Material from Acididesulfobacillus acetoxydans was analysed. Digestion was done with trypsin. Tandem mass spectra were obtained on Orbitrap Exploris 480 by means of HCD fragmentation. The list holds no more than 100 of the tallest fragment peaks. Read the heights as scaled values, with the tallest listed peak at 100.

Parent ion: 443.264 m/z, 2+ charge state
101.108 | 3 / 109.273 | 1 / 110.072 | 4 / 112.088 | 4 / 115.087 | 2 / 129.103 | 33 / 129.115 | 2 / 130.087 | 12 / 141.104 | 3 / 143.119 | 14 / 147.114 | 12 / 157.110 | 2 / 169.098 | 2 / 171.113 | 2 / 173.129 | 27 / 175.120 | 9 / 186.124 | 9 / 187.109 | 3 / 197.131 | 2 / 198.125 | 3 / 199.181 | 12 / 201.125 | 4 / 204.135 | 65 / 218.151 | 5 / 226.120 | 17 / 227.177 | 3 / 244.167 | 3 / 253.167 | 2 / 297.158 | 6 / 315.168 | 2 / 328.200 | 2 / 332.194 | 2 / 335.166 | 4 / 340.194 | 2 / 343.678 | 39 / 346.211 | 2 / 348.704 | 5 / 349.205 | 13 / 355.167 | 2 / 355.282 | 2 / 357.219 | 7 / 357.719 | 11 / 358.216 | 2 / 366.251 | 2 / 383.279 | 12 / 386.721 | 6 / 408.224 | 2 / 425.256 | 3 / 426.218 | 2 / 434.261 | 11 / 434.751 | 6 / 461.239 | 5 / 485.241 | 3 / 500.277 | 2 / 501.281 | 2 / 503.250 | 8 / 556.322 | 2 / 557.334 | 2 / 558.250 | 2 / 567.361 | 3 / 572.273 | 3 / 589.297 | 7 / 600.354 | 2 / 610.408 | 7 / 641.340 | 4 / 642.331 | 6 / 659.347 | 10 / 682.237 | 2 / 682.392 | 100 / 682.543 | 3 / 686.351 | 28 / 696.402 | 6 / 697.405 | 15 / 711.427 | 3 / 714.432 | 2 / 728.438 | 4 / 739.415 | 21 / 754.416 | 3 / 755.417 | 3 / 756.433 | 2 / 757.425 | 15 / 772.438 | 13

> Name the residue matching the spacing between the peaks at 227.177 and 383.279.
The distance between the peaks is 156.102, which fits the residue mass of arginine (R), 156.101.

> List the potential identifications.
  LLRPSDGK (confidence 0.99)

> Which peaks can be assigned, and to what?
101.11 imm K
112.09 imm R-NH3
129.10 y1-H2O
129.12 imm R
130.09 y1-NH3
147.11 y1
186.12 y2-H2O
187.11 y2-NH3
199.18 a2
204.14 y2
227.18 b2
355.28 a3
366.25 b3-NH3
383.28 b3
386.72 y7^2
434.26 parent-H2O^2
434.75 parent-NH3^2
485.24 y5-H2O
503.25 y5
567.36 b5
641.34 y6-H2O
642.33 y6-NH3
659.35 y6
682.39 b6
739.42 b7
772.44 y7
Likely also present: SLPQEQGK/2 at m/z 443.74, with b2 201.13, y3 332.19, y4 461.24, y5 589.30, y6 686.35